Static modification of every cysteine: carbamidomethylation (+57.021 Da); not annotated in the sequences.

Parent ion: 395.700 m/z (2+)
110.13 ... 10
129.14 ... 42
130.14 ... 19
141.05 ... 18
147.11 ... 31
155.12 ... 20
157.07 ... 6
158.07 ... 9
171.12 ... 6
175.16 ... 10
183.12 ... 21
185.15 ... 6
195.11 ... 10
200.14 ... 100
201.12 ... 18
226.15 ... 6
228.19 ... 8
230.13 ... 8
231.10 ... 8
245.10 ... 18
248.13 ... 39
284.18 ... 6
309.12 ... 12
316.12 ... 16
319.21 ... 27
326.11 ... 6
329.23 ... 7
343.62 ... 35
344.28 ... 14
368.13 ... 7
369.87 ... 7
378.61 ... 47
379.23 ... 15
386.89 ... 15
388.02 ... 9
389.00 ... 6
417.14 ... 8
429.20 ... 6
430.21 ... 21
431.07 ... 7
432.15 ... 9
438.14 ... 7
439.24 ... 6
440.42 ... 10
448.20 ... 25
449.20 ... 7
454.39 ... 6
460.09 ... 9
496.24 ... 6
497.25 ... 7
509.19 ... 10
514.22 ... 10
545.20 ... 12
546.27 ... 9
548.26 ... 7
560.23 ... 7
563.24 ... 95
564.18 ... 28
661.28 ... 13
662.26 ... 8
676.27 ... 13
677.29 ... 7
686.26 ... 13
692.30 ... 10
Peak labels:
147.11 y1 +K
248.13 y2 +T
319.21 y3 +A
448.20 y4 +E
563.24 y5 +D
676.27 y6 +I
228.19 b2 +NI
129.14 y1-H2O
230.13 y2-H2O
430.21 y4-H2O
545.20 y5-H2O
326.11 b3-NH3
200.14 a2
386.89 precursor-H2O^2
431.07 y4-H2O+i
449.20 y4+i
564.18 y5+i
677.29 y6+i
Potential peptides:
* NIDEATK: almost certain
Modifications: none
Calculated mass: 789.3868 Da
Matched intensity: 48%
Backbone bonds with an ion: 6 of 6
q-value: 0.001
Protein: Glycylpeptide N-tetradecanoyltransferase 2 (Nmt2, O70311)
Position in protein: 141-147
Organism: Mus musculus
Stretches of unproven order: none

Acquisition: Species of origin: Mus musculus. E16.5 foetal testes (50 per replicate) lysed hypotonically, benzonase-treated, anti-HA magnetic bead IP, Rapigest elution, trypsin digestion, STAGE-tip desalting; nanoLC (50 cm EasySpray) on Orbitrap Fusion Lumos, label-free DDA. Recorded for this sample: material: foetal testis; time: embryonic day 16.5; genotype: Spocd1 HA-tagged (Spocd1HA/+); treatment: benzonase; extract: anti-HA immunoprecipitation. Protein cleavage by trypsin. Which instrument and fragmentation? Orbitrap Fusion Lumos and HCD. MS2 resolution: low (0.5 m/z tolerance).